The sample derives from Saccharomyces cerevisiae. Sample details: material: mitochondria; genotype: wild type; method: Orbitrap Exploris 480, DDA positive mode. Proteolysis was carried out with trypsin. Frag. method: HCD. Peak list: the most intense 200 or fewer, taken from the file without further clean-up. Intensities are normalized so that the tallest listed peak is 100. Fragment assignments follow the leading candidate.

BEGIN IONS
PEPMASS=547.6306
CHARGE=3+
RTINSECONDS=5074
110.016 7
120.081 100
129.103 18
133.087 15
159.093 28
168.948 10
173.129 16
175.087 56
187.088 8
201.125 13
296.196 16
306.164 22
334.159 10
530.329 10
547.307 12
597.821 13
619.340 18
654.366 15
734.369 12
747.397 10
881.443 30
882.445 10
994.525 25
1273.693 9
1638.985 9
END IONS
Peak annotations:
y5+: 619.340
y6+: 734.369
y7+: 881.443
y8+: 994.525
y10++: 597.821
y11++: 654.366
y12++: 747.397
b2+: 334.159
y1-H2O+: 129.103
a2+: 306.164
int. LS-CO: 173.129
int. LS: 201.125
Imm-F: 120.081
Imm-W: 159.093
y7+ iso1: 882.445
Candidates:
  FWLSLLFDKDQTK | 0.99
Modifications: none | Molecular formula: C79H117N17O21 | Calculated mass: 1639.8610 Da | Precursor error: +5.5 ppm | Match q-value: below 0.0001 | Protein match: ABC1 family protein MCP2 (MCP2, Q06567) | Location: 390-402 | Order not fixed by the main ion series: S4-L5, K9-K13